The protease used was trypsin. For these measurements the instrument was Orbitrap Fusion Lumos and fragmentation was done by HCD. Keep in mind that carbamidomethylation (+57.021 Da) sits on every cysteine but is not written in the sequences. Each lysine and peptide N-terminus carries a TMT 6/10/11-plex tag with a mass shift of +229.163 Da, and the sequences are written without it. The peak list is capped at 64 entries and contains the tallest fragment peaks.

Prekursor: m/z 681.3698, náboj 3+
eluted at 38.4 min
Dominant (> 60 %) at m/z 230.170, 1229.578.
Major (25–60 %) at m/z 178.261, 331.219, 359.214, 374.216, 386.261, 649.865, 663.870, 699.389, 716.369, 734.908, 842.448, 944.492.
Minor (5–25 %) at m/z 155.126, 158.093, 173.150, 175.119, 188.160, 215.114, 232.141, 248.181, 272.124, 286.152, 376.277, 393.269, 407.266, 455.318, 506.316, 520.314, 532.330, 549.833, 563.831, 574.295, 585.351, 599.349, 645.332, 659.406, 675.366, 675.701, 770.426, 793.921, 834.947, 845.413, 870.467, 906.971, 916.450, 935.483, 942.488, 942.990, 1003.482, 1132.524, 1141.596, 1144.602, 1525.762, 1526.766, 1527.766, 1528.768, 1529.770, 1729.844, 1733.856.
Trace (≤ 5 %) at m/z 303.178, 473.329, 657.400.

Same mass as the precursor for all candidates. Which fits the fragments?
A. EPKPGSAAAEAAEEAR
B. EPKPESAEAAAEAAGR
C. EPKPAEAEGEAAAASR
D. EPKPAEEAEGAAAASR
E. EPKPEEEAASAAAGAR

B = EPKPESAEAAAEAAGR.

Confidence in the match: confident, 99%
Fragment matches: 158.093 y1-NH3, 175.119 y1, 215.114 y2-NH3, 230.170 intact tag, 232.141 y2, 272.124 int. AEA, 286.152 y3-NH3, 303.178 y3, 331.219 a1, 359.214 b1, 374.216 y4, 407.266 b3++, 455.318 int. PK, 520.314 b5++, 563.831 b6++, 574.295 y6, 599.349 b7++, 645.332 y7, 663.870 b8++, 675.366 precursor-H2O+++, 675.701 precursor-H2O+++ iso1, 699.389 b9++, 716.369 y8, 734.908 b10++, 770.426 b11++, 793.921 y14++, 834.947 b12++, 842.448 y15++, 845.413 y9, 870.467 b13++, 916.450 y10, 1003.482 y11, 1132.524 y12, 1229.578 y13